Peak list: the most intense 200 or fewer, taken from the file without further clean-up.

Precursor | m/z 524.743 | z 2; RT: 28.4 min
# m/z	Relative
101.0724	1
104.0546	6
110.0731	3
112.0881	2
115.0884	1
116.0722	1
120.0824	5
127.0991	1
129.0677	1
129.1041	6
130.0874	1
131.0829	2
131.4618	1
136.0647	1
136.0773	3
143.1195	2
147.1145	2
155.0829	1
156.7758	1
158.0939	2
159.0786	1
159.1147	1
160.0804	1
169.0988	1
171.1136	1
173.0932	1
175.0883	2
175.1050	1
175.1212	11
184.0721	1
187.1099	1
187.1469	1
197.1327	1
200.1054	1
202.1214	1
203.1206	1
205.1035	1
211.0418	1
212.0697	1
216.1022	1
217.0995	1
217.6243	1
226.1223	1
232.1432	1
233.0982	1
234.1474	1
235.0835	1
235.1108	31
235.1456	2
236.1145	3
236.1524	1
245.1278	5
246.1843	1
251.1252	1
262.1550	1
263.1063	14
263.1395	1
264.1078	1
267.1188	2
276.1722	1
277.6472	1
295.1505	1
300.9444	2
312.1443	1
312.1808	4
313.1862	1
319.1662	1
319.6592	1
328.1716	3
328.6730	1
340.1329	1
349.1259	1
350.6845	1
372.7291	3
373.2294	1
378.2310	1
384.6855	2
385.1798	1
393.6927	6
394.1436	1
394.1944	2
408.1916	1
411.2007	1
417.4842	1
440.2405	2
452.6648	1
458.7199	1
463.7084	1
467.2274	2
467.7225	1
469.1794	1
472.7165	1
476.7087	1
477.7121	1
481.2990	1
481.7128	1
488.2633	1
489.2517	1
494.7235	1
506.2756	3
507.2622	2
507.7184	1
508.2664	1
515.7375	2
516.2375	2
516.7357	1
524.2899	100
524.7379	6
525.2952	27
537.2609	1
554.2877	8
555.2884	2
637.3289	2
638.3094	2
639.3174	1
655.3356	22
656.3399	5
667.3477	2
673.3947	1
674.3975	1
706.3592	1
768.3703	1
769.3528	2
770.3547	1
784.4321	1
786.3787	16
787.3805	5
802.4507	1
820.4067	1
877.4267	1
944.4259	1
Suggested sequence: DFMTNQHR
Conf.: 99%
PTMs: none | Formula: C43H65N15O14S | Cleavages seen: 7 of 7 | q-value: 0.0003 | Protein: Serine hydrolase (KII88_01825, A0AB35FY65) | Protein positions: 251-258 | Taxon: Leuconostoc gelidum | Residues whose order the peaks leave open: none
Annotation:
  175.1212 y1
  312.1808 y2
  440.2405 y3
  554.2877 y4
  277.6472 y4(2+)
  655.3356 y5
  328.1716 y5(2+)
  786.3787 y6
  393.6927 y6(2+)
  467.2274 y7(2+)
  263.1063 b2
  158.0939 y1-17
  537.2609 y4-17
  637.3289 y5-18
  638.3094 y5-17
  319.1662 y5-18(2+)
  319.6592 y5-17(2+)
  768.3703 y6-18
  769.3528 y6-17
  384.6855 y6-18(2+)
  385.1798 y6-17(2+)
  235.1108 a2
  515.7375 parent-18(2+)
  524.7379 parent(2+)
  205.1035 int MT-28
  216.1022 int TN
  233.0982 int MT
  101.0724 Imm-Q
  104.0546 Imm-M
  110.0731 Imm-H
  112.0881 Imm-R-17
  120.0824 Imm-F
  236.1145 a2 13C
  264.1078 b2 13C
  313.1862 y2 13C
  328.6730 y5(2+) 13C
  394.1944 y6(2+) 13C
  516.2375 parent-18(2+) 13C
  516.7357 parent-18(2+) 13C2
  555.2884 y4 13C
  639.3174 y5-17 13C
  656.3399 y5 13C
  770.3547 y6-17 13C
  787.3805 y6 13C

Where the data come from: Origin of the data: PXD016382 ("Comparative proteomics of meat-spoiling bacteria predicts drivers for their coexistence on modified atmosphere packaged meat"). Experimental condition: material: bacterial cells; medium: meat simulation medium; time: exponential growth phase. The digest was prepared with trypsin. Fragmentation was carried out by HCD, with Q Exactive HF-X as the instrument.